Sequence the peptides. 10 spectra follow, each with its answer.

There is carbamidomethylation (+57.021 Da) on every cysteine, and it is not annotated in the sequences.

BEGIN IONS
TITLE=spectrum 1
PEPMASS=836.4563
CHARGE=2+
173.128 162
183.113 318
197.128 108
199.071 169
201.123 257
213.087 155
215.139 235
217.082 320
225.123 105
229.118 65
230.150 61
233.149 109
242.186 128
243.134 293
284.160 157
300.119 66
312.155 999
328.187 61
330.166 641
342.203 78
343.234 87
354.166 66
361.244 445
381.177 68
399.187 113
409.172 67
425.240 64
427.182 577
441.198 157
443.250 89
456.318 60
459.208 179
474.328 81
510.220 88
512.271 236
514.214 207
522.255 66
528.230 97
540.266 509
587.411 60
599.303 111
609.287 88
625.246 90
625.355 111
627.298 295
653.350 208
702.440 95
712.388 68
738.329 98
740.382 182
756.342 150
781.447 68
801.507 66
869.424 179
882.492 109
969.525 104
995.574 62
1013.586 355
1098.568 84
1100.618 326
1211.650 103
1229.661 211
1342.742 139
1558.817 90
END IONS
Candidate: ISELESPDVDLIKTL
How sure: almost certain, 99%
Alternative assignments: none found
Modifications: none | Elemental formula: C74H126N16O27 | Observed mass: 1670.898 Da | Order not fixed by the main ion series: P7-D8, T14-L15
Ion assignments: a2 = 173.128, b2-H2O = 183.113, internal SE-H2O = 199.071, b2 = 201.123, internal PD = 213.087, y2-H2O = 215.139, internal SE = 217.082, internal EL-H2O = 225.123, internal DL = 229.118, internal KT = 230.150, y2 = 233.149, internal IK = 242.186, internal EL = 243.134, internal SPD = 300.119, b3-H2O = 312.155, internal VDL = 328.187, b3 = 330.166, internal DLI = 342.203, y3-H2O = 343.234, y3 = 361.244, internal SPDV = 399.187, b4-H2O = 425.240, internal PDVD = 427.182, b4 = 443.250, y4-H2O = 456.318, internal SELE = 459.208, y4 = 474.328, internal PDVDL = 540.266, y5 = 587.411, internal PDVDLI = 653.350, y6 = 702.440, y7 = 801.507, y9-H2O = 995.574, y9 = 1013.586, y10 = 1100.618, y11-H2O = 1211.650, y11 = 1229.661, y12 = 1342.742, y14 = 1558.817

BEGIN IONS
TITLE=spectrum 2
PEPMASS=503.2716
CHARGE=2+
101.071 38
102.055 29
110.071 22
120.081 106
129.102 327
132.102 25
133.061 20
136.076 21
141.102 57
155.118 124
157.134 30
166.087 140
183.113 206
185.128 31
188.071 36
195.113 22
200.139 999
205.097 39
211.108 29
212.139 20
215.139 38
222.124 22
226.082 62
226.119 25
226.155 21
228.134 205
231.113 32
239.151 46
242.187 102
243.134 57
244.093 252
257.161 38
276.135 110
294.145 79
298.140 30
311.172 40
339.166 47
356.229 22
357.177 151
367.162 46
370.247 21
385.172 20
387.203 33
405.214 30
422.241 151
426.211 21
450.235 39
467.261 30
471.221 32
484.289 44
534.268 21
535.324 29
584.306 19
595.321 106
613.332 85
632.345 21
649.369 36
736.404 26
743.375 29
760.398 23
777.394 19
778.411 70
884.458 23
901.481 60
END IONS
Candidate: NIENIKQF
How sure: almost certain, 98%
Alternative assignments: none found
Modifications: none | Elemental formula: C45H72N12O14 | Observed mass: 1004.529 Da | Order not fixed by the main ion series: N1-I2
Ion assignments: imm Q = 101.071, imm E = 102.055, imm F = 120.081, y1 = 166.087, a2 = 200.139, b2-NH3 = 211.108, internal IE-CO = 215.139, internal EN-H2O = 226.082, b2 = 228.134, internal IK = 242.187, internal IE = 243.134, internal EN = 244.093, internal KQ = 257.161, y2-H2O = 276.135, y2 = 294.145, b3-H2O = 339.166, internal NIK = 356.229, b3 = 357.177, internal IKQ = 370.247, y3-NH3 = 405.214, y3 = 422.241, b4 = 471.221, internal NIKQ = 484.289, y4 = 535.324, b5 = 584.306, y5-NH3 = 632.345, y5 = 649.369, y6-H2O = 760.398, y6 = 778.411

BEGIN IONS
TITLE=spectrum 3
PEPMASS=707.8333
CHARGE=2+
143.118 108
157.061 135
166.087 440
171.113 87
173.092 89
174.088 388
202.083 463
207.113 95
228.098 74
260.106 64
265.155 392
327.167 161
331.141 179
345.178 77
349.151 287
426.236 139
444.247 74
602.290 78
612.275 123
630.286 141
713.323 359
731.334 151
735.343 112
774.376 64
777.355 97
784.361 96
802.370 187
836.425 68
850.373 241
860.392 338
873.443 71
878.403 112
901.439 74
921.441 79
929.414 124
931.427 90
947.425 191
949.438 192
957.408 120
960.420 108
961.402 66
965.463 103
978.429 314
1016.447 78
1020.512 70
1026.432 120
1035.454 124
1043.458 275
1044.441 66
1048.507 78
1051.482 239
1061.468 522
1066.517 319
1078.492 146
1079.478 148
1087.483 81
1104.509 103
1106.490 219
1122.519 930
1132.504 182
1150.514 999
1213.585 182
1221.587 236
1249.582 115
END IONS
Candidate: NSFTERDQTAVF
How sure: almost certain, 99%
Alternative assignments: none found
Modifications: none | Elemental formula: C61H91N17O22 | Observed mass: 1413.652 Da | Order not fixed by the main ion series: N1-S2
Ion assignments: internal AV-CO = 143.118, y1 = 166.087, internal AV = 171.113, internal TA = 173.092, a2 = 174.088, b2 = 202.083, y2 = 265.155, b3-H2O = 331.141, b3 = 349.151, b6 = 735.343, y7 = 836.425, b7 = 850.373, b8-H2O = 960.420, b8-NH3 = 961.402, y8 = 965.463, b8 = 978.429, y9-H2O = 1048.507, a9 = 1051.482, b9-H2O = 1061.468, y9 = 1066.517, b9 = 1079.478, a10 = 1122.519, b10-H2O = 1132.504, b10 = 1150.514, y10 = 1213.585, a11 = 1221.587, b11 = 1249.582

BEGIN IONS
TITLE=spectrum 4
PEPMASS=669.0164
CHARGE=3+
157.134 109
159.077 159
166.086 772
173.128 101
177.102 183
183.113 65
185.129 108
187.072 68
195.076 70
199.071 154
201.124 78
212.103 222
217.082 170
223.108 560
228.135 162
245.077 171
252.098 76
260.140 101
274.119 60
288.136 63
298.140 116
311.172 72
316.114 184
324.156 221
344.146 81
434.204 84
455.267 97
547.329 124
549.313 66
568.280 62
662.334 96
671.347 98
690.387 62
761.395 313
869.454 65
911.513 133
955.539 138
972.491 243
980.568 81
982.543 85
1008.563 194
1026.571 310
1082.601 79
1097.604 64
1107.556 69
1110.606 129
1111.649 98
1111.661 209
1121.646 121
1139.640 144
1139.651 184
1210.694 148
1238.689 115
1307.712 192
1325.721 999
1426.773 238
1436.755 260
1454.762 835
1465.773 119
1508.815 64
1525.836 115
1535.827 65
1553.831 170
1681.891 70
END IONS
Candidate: ESVQKRGGLAIADEVQTGF
How sure: almost certain, 99%
Alternative assignments: none found
Modifications: none | Elemental formula: C86H141N25O30 | Observed mass: 2004.027 Da | Order not fixed by the main ion series: E1-S2, V3-L9
Ion assignments: internal LA-CO = 157.134, internal TG = 159.077, y1 = 166.086, internal LA = 185.129, internal AD = 187.072, b2-H2O = 199.071, b2 = 217.082, y2 = 223.108, internal VQ = 228.135, internal DE = 245.077, b3-H2O = 298.140, internal ADE = 316.114, y3 = 324.156, internal DEV = 344.146, y4-H2O = 434.204, b9 = 955.539, b10-H2O = 1008.563, b10 = 1026.571, a11 = 1111.661, b11-H2O = 1121.646, b11 = 1139.651, b12 = 1210.694, b13-H2O = 1307.712, b13 = 1325.721, a14 = 1426.773, b14-H2O = 1436.755, b14 = 1454.762, a15 = 1525.836, b15-H2O = 1535.827, b15 = 1553.831, b16 = 1681.891

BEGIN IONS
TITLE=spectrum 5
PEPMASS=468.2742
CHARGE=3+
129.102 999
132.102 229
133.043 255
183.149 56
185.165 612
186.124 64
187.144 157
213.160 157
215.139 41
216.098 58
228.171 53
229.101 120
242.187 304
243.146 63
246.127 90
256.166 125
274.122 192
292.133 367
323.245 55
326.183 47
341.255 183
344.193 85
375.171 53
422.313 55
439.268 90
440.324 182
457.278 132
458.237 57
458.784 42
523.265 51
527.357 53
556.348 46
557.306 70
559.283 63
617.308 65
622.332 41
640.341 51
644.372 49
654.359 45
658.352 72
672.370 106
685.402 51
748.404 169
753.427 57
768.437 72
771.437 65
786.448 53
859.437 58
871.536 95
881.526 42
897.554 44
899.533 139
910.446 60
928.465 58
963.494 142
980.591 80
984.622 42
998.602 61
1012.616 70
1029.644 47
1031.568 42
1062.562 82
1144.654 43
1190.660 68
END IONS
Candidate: VLKVSQGGKTICL
How sure: almost certain, 99%
Alternative assignments: none found
Modifications: only the fixed ones | Elemental formula: C61H111N17O18S | Observed mass: 1401.801 Da | Order not fixed by the main ion series: V1-L2, G7-K9
Ion assignments: y1 = 132.102, imm C(cam) = 133.043, a2 = 185.165, b2 = 213.160, internal GGK = 243.146, y2-H2O = 274.122, y2 = 292.133, b3-H2O = 323.245, b3 = 341.255, internal GGKT = 344.193, internal TIC = 375.171, b4-H2O = 422.313, b4 = 440.324, b5 = 527.357, b11++ = 556.348, y7 = 748.404, y8-NH3 = 859.437, b9 = 897.554, y9 = 963.494, b10-H2O = 980.591, b10 = 998.602, y10 = 1062.562, y11 = 1190.660

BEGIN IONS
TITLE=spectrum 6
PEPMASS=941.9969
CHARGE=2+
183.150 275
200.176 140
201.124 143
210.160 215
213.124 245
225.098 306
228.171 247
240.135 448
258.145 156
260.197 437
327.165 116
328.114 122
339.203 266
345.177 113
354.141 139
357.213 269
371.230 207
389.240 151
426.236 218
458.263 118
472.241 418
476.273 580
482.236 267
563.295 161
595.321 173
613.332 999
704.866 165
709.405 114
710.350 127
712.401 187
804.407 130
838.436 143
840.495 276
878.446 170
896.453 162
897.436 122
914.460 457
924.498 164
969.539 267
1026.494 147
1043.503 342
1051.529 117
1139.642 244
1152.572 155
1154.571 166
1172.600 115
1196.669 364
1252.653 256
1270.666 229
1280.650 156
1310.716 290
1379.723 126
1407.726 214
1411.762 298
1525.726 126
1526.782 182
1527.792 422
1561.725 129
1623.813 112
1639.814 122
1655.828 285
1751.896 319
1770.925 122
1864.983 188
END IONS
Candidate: KVEDTNGGIEKVHSEKL
How sure: almost certain, 99%
Alternative assignments: none found
Modifications: none | Elemental formula: C80H135N23O29 | Observed mass: 1881.979 Da | Order not fixed by the main ion series: K1-V2, G8-I9
Ion assignments: a2 = 200.176, b2-H2O = 210.160, internal HS = 225.098, b2 = 228.171, internal EK-H2O = 240.135, internal EK = 258.145, y2 = 260.197, internal SEK-H2O = 327.165, b3-H2O = 339.203, internal SEK = 345.177, internal HSE = 354.141, b3 = 357.213, y3-H2O = 371.230, y3 = 389.240, y4-H2O = 458.263, b4 = 472.241, y4 = 476.273, internal HSEK = 482.236, y5-H2O = 595.321, y5 = 613.332, y6 = 712.401, y7 = 840.495, b9-H2O = 896.453, b9-NH3 = 897.436, b9 = 914.460, y8 = 969.539, b10 = 1043.503, y10 = 1139.642, b11-NH3 = 1154.571, y11 = 1196.669, b12-H2O = 1252.653, b12 = 1270.666, y12 = 1310.716, a13 = 1379.723, b13 = 1407.726, y13 = 1411.762, y14 = 1526.782, b15 = 1623.813, y15 = 1655.828, b16 = 1751.896

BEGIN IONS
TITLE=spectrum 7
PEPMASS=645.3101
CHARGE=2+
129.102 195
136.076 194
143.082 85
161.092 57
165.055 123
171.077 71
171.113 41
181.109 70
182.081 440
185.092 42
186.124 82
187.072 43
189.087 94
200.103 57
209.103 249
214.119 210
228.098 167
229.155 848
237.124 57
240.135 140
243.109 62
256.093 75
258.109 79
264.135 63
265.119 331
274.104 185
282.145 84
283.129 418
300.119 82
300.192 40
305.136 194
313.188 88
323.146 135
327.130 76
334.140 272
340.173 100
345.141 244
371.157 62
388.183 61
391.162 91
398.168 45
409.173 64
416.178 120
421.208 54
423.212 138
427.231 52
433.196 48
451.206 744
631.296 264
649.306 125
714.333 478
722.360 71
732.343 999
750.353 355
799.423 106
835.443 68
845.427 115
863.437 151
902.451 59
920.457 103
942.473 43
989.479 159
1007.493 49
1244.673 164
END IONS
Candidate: HANQPTTIGSTY
How sure: almost certain, 99%
Alternative assignments: none found
Modifications: none | Elemental formula: C55H84N16O20 | Observed mass: 1288.606 Da | Order not fixed by the main ion series: H1-A2, P5-T6
Ion assignments: imm Y = 136.076, internal ST-CO = 161.092, internal ST-H2O = 171.077, internal IG = 171.113, a2 = 181.109, y1 = 182.081, internal ST = 189.087, b2 = 209.103, internal NQ = 243.109, y2-H2O = 265.119, y2 = 283.129, b3-H2O = 305.136, b3 = 323.146, y4-H2O = 409.173, a4 = 423.212, b4-H2O = 433.196, b4 = 451.206, b6-H2O = 631.296, b6 = 649.306, a7 = 722.360, b7-H2O = 732.343, b7 = 750.353, a8 = 835.443, b8-H2O = 845.427, b8 = 863.437, b9-H2O = 902.451, b9 = 920.457, b10-H2O = 989.479, b10 = 1007.493

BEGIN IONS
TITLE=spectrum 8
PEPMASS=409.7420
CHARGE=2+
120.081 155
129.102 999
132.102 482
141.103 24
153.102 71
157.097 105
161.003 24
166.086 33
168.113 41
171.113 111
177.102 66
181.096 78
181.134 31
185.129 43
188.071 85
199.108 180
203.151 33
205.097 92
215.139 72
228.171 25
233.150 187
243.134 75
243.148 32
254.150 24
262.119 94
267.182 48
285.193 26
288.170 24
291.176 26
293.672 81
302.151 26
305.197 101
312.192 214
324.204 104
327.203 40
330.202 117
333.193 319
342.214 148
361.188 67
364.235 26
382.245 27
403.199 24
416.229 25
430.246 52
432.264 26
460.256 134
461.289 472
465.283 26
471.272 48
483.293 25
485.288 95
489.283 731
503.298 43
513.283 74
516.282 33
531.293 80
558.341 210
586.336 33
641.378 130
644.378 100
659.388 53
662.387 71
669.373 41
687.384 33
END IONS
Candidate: GVKGFPTL
How sure: almost certain, 99%
Alternative assignments: none found
Modifications: none | Elemental formula: C39H63N9O10 | Observed mass: 817.469 Da | Order not fixed by the main ion series: G1-V2
Ion assignments: imm F = 120.081, a2 = 129.102, y1 = 132.102, b2 = 157.097, internal PT-CO = 171.113, internal GF-CO = 177.102, internal PT-H2O = 181.096, internal PT = 199.108, internal GF = 205.097, y2-H2O = 215.139, internal VK = 228.171, y2 = 233.150, b3-H2O = 267.182, b3 = 285.193, b6++ = 293.672, internal GFP = 302.151, y3-H2O = 312.192, b4-H2O = 324.204, y3 = 330.202, internal KGF = 333.193, b4 = 342.214, internal GFPT = 403.199, internal KGFP = 430.246, internal VKGF = 432.264, a5 = 461.289, b5-H2O = 471.272, b5 = 489.283, y5-H2O = 516.282, a6 = 558.341, b6 = 586.336, y6-H2O = 644.378, a7 = 659.388, y6 = 662.387, b7-H2O = 669.373, b7 = 687.384

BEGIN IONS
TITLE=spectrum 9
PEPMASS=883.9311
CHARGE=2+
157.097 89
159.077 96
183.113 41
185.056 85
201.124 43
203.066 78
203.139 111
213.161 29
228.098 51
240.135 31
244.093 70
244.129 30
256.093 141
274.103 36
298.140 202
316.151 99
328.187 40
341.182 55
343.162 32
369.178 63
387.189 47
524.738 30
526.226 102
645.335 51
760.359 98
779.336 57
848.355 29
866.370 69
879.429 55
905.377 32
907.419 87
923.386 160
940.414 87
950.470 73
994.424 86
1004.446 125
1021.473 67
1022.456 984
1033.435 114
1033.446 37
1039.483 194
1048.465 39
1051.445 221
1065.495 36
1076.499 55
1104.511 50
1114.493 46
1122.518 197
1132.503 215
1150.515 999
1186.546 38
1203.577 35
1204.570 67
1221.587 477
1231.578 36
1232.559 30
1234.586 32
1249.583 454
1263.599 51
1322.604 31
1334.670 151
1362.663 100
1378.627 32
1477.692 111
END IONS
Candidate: VGSGTSRDFDQVLDSAL
How sure: almost certain, 99%
Alternative assignments: none found
Modifications: none | Elemental formula: C74H119N21O29 | Observed mass: 1765.848 Da | Order not fixed by the main ion series: V1-G2, G4-R7, A16-L17
Ion assignments: b2 = 157.097, internal GT = 159.077, internal DS-H2O = 185.056, internal DS = 203.066, y2 = 203.139, internal VL = 213.161, internal DQ = 244.093, b3 = 244.129, internal DSA-H2O = 256.093, internal DSA = 274.103, internal LDS-H2O = 298.140, internal LDS = 316.151, internal VLD = 328.187, internal DQV = 343.162, y4-H2O = 387.189, b7 = 645.335, b8 = 760.359, a9 = 879.429, b9 = 907.419, b10-H2O = 1004.446, b10 = 1022.456, a11 = 1122.518, b11-H2O = 1132.503, b11 = 1150.515, a12 = 1221.587, b12-H2O = 1231.578, b12-NH3 = 1232.559, b12 = 1249.583, a13 = 1334.670, b13 = 1362.663, b14 = 1477.692

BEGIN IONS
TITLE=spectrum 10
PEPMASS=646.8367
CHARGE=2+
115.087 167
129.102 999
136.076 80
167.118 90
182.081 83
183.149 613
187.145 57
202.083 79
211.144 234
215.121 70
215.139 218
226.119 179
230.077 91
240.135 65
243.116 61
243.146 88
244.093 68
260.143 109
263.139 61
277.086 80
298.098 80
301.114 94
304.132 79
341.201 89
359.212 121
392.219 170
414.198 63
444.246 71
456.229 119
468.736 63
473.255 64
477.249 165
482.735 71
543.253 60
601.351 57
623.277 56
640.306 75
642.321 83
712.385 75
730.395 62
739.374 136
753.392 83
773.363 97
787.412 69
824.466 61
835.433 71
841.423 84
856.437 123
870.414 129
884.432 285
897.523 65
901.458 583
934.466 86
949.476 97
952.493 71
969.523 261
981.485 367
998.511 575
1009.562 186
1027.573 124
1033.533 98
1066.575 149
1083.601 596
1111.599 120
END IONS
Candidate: KMVNKEGNPIY
How sure: almost certain, 99%
Alternative assignments: none found
Modifications: none | Elemental formula: C57H93N15O17S | Observed mass: 1291.659 Da | Order not fixed by the main ion series: K1-M2
Ion assignments: imm Y = 136.076, y1 = 182.081, b2-NH3 = 243.116, b2 = 260.143, internal EGN = 301.114, b3-H2O = 341.201, b3 = 359.212, y3 = 392.219, b4-NH3 = 456.229, b4 = 473.255, b5 = 601.351, b6-H2O = 712.385, b6 = 730.395, b7 = 787.412, b8-NH3 = 884.432, b8 = 901.458, y8 = 934.466, b9-NH3 = 981.485, b9 = 998.511, y9 = 1033.533, a10 = 1083.601, b10 = 1111.599

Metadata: Source organism: Caenorhabditis elegans. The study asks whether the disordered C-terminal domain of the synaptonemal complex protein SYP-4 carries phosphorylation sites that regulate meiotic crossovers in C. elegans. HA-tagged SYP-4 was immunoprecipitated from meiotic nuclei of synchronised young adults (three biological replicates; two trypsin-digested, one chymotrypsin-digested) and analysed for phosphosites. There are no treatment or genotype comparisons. Proteolysis: chymotrypsin.